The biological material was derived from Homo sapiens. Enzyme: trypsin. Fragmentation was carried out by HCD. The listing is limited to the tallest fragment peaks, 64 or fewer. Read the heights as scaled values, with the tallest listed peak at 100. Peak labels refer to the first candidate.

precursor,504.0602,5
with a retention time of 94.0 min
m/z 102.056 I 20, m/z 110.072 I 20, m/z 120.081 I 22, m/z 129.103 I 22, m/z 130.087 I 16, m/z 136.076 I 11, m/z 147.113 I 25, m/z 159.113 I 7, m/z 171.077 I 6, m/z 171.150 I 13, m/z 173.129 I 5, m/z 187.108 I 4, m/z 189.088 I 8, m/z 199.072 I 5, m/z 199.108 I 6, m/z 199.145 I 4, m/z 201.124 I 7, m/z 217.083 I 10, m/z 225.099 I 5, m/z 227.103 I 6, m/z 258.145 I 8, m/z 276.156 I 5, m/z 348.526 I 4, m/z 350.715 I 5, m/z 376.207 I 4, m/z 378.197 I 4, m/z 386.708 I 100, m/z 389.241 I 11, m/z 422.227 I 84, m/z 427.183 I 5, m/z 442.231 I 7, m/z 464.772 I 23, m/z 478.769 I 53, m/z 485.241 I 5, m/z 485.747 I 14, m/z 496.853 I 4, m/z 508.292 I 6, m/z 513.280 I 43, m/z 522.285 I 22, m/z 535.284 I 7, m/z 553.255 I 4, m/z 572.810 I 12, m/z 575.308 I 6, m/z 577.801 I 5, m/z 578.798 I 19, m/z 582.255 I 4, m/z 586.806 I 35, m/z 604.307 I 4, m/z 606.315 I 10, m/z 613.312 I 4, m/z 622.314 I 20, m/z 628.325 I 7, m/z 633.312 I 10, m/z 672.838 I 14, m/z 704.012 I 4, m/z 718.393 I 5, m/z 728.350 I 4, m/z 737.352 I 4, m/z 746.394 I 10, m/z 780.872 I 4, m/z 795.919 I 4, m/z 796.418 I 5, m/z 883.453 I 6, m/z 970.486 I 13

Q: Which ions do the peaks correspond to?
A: y1 (147.113) | y2 (276.156) | y3 (389.241) | y5 (633.312) | y6 (746.394) | y7 (883.453) | y7(2+) (442.231) | y8 (970.486) | y8(2+) (485.747) | y9(2+) (535.284) | y10(2+) (578.798) | y11(2+) (622.314) | y12(2+) (672.838) | y13(2+) (737.352) | y14(2+) (780.872) | b7(2+) (386.708) | b8(2+) (422.227) | b9(2+) (478.769) | b10(2+) (522.285) | b10(3+) (348.526) | b11(2+) (586.806) | y1-H2O (129.103) | y1-NH3 (130.087) | y2-H2O (258.145) | y11-H2O(2+) (613.312) | y13-H2O(2+) (728.350) | b7-NH3(2+) (378.197) | b10-H2O(2+) (513.280) | b11-H2O(2+) (577.801) | b12-H2O(2+) (628.325) | internal SV-CO (159.113) | internal TS-H2O (171.077) | internal SL-CO (173.129) | internal SV (187.108) | internal TS (189.088) | internal SE-H2O (199.072) | internal SL (201.124) | internal SE (217.083) | internal SH (225.099) | imm(E) (102.056) | imm(H) (110.072)

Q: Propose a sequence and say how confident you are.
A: RSLRGSDALSETSSVSHIEDLEK, confident

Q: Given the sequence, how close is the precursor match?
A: m/z calculated: 504.0576. Resulting error: +5.2 ppm.

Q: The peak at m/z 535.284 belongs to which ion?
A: The signal at m/z 535.284 is annotated y9(2+): the last 9 residues (VSHIEDLEK), charge 2+.